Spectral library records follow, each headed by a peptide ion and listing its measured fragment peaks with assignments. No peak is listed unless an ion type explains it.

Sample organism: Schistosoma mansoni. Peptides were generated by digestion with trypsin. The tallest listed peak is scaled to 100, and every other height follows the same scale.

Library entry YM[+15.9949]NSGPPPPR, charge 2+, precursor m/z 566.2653
136.0757 (49)[immonium Y] 175.1192 (50)[y1] 247.1075 (10)[b2-CH4SO] 311.1061 (42)[b2] 466.2753 (20)[y4]
563.3298 (45)[y5] 620.3535 (78)[y6] 707.3867 (25)[y7] 821.4240 (100)[y8]
Confidence: 99%

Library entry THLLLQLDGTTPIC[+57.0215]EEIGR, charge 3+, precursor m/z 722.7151
175.1189 (5)[y1] 183.1492 (10)[int PI-CO] 199.1807 (3)[int LL-CO] 201.1241 (1)[int LD-CO] 211.1443 (3)[int PI]
227.1756 (3)[int LL] 229.1188 (1)[int LD] 232.1408 (3)[y2] 239.1139 (16)[b2] 242.1507 (4)[int LQ]
345.2255 (5)[y3] 352.1978 (19)[b3] 355.2345 (2)[int LLQ] 371.1748 (2)[int PIC[+57.0215]] 419.1238 (1)[int C[+57.0215]EE]
437.2886 (1)[a4] 465.2820 (14)[b4] 474.2675 (3)[y4] 578.3668 (14)[b5] 603.3098 (6)[y5]
629.2596 (1)[int PIC[+57.0215]EE] 706.4239 (21)[b6] 763.3405 (39)[y6] 819.5061 (6)[b7] 876.4263 (14)[y7]
934.5379 (3)[b8] 955.4684 (1)[y8-H2O] 956.4453 (2)[y8-NH3] 973.4758 (100)[y8] 991.5649 (2)[b9]
1232.5913 (3)[y11]
Confidence: 99%

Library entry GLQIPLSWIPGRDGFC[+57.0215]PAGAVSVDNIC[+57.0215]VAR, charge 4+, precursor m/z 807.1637
242.1502 (7)[int LQ] 246.1562 (6)[y2] 274.1191 (5)[int SW] 297.1558 (9)[int PAGA] 298.1757 (14)[int PLS]
299.1710 (82)[b3] 345.2246 (5)[y3] 384.2612 (3)[a4] 396.2238 (3)[int PAGAV] 412.2547 (12)[b4]
484.2556 (17)[int PLSW] 505.2553 (33)[y4] 597.3414 (12)[int PLSWI] 618.3413 (10)[y5] 732.3820 (36)[y6]
847.4083 (69)[y7] 895.5017 (5)[b8] 946.4751 (21)[y8] 1008.5883 (3)[b9] 1033.5084 (100)[y9]
1132.5784 (27)[y10] 1157.5522 (5)[y22-NH3²⁺] 1203.6150 (3)[y11] 1260.6348 (10)[y12] 1295.6493 (9)[b25-H2O²⁺]
1428.7288 (3)[y14] 2218.0459 (25)[y21]
Confidence: 99%

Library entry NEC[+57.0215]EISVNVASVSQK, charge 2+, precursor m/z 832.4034
129.1023 (8)[y1-H2O] 133.0433 (19)[immonium C(cam)] 147.1129 (8)[y1] 186.1231 (2)[int VN-CO] 187.1080 (3)[int SV]
214.1186 (6)[int VN] 216.0980 (29)[a2] 226.0823 (13)[b2-H2O] 244.0932 (32)[b2] 257.1604 (2)[y2-H2O]
258.1446 (4)[y2-NH3] 262.0858 (12)[int EC[+57.0215]-CO] 272.0699 (7)[int EC[+57.0215]-H2O] 275.1711 (3)[y2] 285.1556 (3)[int NVA]
290.0803 (32)[int EC[+57.0215]] 362.2035 (40)[y3] 387.0977 (7)[b3-NH3] 400.2205 (5)[int SVNV] 401.1119 (7)[int EC[+57.0215]E-H2O]
403.1657 (7)[int C[+57.0215]EI] 404.1235 (26)[b3] 419.1240 (6)[int EC[+57.0215]E] 461.2725 (12)[y4] 505.1730 (3)[a4]
516.1404 (3)[b4-NH3] 533.1655 (21)[b4] 548.3033 (30)[y5] 619.3416 (38)[y6] 646.2501 (4)[b5]
718.4094 (14)[y7] 815.4279 (7)[y8-NH3] 931.5186 (29)[y9] 1000.5393 (3)[y10-H2O] 1001.5231 (3)[y10-NH3]
1018.5535 (100)[y10] 1131.6392 (48)[y11] 1260.6780 (13)[y12] 1420.7081 (14)[y13]
Confidence: 99%